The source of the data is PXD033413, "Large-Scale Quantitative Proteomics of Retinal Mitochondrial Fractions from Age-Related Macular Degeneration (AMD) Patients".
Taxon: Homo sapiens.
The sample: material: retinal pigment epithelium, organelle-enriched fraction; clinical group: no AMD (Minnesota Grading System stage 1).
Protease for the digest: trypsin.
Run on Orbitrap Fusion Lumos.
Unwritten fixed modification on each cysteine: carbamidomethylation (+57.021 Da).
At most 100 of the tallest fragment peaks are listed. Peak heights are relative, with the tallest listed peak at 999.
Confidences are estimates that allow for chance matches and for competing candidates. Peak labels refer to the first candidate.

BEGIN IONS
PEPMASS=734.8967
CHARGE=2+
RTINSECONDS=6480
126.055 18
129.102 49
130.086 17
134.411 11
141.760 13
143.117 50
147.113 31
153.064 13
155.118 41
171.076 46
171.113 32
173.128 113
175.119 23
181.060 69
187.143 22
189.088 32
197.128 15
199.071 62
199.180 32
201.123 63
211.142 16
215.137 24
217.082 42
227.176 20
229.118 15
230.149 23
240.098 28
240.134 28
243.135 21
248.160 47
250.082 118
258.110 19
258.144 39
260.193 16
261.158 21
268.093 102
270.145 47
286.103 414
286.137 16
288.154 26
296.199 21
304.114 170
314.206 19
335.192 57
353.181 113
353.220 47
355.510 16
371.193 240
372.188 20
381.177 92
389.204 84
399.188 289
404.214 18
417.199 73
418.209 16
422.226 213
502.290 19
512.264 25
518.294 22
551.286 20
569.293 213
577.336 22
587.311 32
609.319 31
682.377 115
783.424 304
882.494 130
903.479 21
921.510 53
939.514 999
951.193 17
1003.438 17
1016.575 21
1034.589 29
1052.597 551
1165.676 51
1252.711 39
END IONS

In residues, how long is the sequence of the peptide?
14 residues.

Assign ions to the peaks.
m/z 129.10: y_1-H2O
m/z 130.09: y_1-NH3
m/z 143.12: int(IG-CO)
m/z 147.11: y_1
m/z 171.11: int(IG)
m/z 173.13: int(SI-CO)
m/z 187.14: int(TL-CO)
m/z 189.09: a_2
m/z 197.13: int(TL-H2O)
m/z 199.07: b_2-H2O
m/z 199.18: int(II-CO)
m/z 201.12: int(SI)
m/z 215.14: int(TL)
m/z 217.08: b_2
m/z 227.18: int(II)
m/z 230.15: y_2-H2O
m/z 240.13: int(GVT-H2O)
m/z 248.16: y_2
m/z 258.14: int(GVT)
m/z 261.16: int(LF)
m/z 270.15: int(SSI-H2O)
m/z 286.10: b_3-H2O
m/z 288.15: int(SSI)
m/z 296.20: int(SII-H2O)
m/z 304.11: b_3
m/z 314.21: int(SII)
m/z 335.19: y_3
m/z 389.20: a_4
m/z 399.19: b_4-H2O
m/z 404.21: y_4-H2O
m/z 417.20: b_4
m/z 422.23: y_4
m/z 518.29: y_10-NH3²⁺
m/z 551.29: y_5-H2O
m/z 569.29: y_5
m/z 682.38: y_6
m/z 783.42: y_7
m/z 882.49: y_8
m/z 921.51: y_9-H2O
m/z 939.51: y_9
m/z 1034.59: y_10-H2O
m/z 1052.60: y_10
m/z 1165.68: y_11
m/z 1252.71: y_12

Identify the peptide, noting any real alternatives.
ESSIIGVTLFSSTK [0.99]

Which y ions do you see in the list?
y1, y2, y3, y4, y5, y6, y7, y8, y9, y10, y11 and y12.

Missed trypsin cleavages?
None were missed.

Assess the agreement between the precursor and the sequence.
Calculated m/z 734.8983 implies an error of -2.2 ppm.

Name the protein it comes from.
Quinone oxidoreductase (CRYZ, Q08257), residues 263 to 276.